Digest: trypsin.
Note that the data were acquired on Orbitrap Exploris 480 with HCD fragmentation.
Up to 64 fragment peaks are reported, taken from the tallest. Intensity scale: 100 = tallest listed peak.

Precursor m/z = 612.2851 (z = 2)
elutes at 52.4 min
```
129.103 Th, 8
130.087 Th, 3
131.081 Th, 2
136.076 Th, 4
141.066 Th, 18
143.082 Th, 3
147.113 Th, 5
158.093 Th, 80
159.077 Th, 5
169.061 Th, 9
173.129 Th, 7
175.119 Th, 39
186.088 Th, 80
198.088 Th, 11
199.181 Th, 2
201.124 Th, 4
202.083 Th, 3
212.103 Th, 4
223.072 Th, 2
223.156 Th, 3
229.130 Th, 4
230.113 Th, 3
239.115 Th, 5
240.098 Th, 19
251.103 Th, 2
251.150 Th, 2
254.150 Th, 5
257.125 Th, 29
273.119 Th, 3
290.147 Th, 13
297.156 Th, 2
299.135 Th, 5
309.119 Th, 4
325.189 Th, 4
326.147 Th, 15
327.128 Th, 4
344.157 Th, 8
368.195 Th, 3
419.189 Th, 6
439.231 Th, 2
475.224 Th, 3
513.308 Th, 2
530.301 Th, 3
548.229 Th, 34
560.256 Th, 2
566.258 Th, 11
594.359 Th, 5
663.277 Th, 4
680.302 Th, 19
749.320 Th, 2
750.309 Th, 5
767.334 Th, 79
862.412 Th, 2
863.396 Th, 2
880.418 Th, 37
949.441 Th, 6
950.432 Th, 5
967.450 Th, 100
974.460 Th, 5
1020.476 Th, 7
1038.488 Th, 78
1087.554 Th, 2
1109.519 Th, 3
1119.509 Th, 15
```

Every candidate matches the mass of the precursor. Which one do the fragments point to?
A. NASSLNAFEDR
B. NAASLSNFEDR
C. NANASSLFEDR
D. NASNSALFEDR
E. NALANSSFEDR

The peptide is NAASLSNFEDR (B).

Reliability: 99%
Assigned peaks: internal-AS-CO at 131.081, internal-AS-H2O at 141.066, internal-AA at 143.082, a2 at 158.093, internal-AS at 159.077, b2-NH3 at 169.061, internal-SL-CO at 173.129, y1 at 175.119, b2 at 186.088, internal-SL at 201.124, internal-SN at 202.083, internal-AAS-H2O at 212.103, a3 at 229.130, internal-AAS at 230.113, b3-H2O at 239.115, b3-NH3 at 240.098, b3 at 257.125, y2-NH3 at 273.119, y2 at 290.147, b4-H2O at 326.147, b4-NH3 at 327.128, b4 at 344.157, y3 at 419.189, b5-H2O at 439.231, y8-H2O 2+ at 475.224, y4 at 566.258, y5-NH3 at 663.277, y5 at 680.302, y6-H2O at 749.320, y6-NH3 at 750.309, y6 at 767.334, y7-H2O at 862.412, y7-NH3 at 863.396, y7 at 880.418, y8-H2O at 949.441, y8-NH3 at 950.432, y8 at 967.450, y9-H2O at 1020.476, y9 at 1038.488, y10 at 1109.519